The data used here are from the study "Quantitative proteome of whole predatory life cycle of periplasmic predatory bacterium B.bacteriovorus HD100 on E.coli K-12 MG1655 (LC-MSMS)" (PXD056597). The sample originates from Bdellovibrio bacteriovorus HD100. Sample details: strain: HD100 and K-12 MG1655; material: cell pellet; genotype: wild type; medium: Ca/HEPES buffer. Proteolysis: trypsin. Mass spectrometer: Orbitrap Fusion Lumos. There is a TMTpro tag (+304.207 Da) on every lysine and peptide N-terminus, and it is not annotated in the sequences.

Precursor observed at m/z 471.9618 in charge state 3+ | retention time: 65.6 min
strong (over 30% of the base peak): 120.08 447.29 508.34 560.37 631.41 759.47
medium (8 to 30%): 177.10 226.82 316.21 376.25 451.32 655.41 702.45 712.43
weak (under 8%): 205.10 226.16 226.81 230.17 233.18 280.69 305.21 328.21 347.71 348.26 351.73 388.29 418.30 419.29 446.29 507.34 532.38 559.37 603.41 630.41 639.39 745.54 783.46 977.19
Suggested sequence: AALAAGFGK
How sure: 0.99
Other candidates: none
Elemental formula: C53[13C]14H110N12[15N]4O16; Theoretical neutral mass: 1412.8637 Da; Mass error: -0.1 ppm; Matched intensity: 89%; Bonds covered: 8 of 8; From protein: Microtubule binding protein (Bd1167, Q6MNS1); Taxon: Bdellovibrio bacteriovorus
Marked peaks: 508.34 = y2, 560.37 = b3, 631.41 = b4, 120.08 = F immonium, 447.29 = b2, 759.47 = b6, 451.32 = y1, 376.25 = b1, 712.43 = y4, 177.10 = internal GF-CO, 702.45 = b5, 655.41 = y3, 532.38 = a3, 305.21 = intact tag, 205.10 = internal GF, 328.21 = y3++, 419.29 = a2, 783.46 = y5, 348.26 = a1, 603.41 = a4, 226.16 = y1++